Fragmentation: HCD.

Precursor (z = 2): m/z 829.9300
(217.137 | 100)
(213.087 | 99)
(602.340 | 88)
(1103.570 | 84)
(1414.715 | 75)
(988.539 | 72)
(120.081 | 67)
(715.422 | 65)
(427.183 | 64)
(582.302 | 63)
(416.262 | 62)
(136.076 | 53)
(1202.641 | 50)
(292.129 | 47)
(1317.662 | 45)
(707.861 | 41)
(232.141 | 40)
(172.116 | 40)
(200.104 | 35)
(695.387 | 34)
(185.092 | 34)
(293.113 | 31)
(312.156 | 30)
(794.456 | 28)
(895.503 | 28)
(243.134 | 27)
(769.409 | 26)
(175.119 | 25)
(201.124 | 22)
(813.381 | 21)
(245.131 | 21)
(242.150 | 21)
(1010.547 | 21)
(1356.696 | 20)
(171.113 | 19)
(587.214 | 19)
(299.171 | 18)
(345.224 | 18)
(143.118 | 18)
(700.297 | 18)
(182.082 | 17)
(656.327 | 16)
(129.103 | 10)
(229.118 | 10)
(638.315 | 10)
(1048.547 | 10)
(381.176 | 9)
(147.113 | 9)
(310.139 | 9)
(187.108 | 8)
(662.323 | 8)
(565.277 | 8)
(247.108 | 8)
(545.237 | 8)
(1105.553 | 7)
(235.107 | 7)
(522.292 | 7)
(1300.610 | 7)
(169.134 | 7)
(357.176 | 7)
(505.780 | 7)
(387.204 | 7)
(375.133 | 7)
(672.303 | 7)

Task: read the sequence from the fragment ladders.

The precursor m/z of 829.9300 at charge 2+ translates to a neutral mass of 1657.845 Da.

Here is the y series, read from the C-terminus and starting from water plus a proton (19.018):
y1 175.119: +156.101 = R
y2 232.141: +57.022 = G
y3 345.224: +113.083 = L/I
y4 416.262: +71.038 = A
y5 602.340: +186.078 = W
y6 715.422: +113.082 = L/I
y8 988.539: +273.117 = a mass that would fit C(+57.02) + L/I, or S + W
y9 1103.570: +115.031 = D
y10 1202.641: +99.071 = V
y11 1317.662: +115.021 = D
y12 1414.715: +97.053 = P
Taking the last y ion from MH+ leaves 244.14 = a mass that would fit F + P, or L/I + M

From these steps alone: [244.14]PDVD[273.117]LWALGR. Mass does not tell L from I, so L stands for either.

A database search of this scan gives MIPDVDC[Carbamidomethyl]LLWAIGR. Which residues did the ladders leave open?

244.14: MI, 244.125 by calculation
273.117: C[Carbamidomethyl]L, 273.115 by calculation
Total: 1657.832 Da calculated, 1657.845 Da from the precursor.

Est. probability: 90%
Peak annotations: 217.137 [a2], 213.087 [int(PD)], 602.340 [y5], 1103.570 [y9], 1414.715 [y12], 988.539 [y8], 715.422 [y6], 427.183 [int(PDVD)], 416.262 [y4], 1202.641 [y10], 1317.662 [y11], 707.861 [y12 2+], 232.141 [y2], 185.092 [int(PD-CO)], 312.156 [int(PDV)], 175.119 [y1], 245.131 [b2], 242.150 [int(AIG)], 171.113 [int(IG)], 587.214 [int(PDVDC[Carbamidomethyl])], 345.224 [y3], 143.118 [int(IG-CO)], 700.297 [int(PDVDC[Carbamidomethyl]L)], 387.204 [int(C[Carbamidomethyl]LL)], 375.133 [int(VDC[Carbamidomethyl])]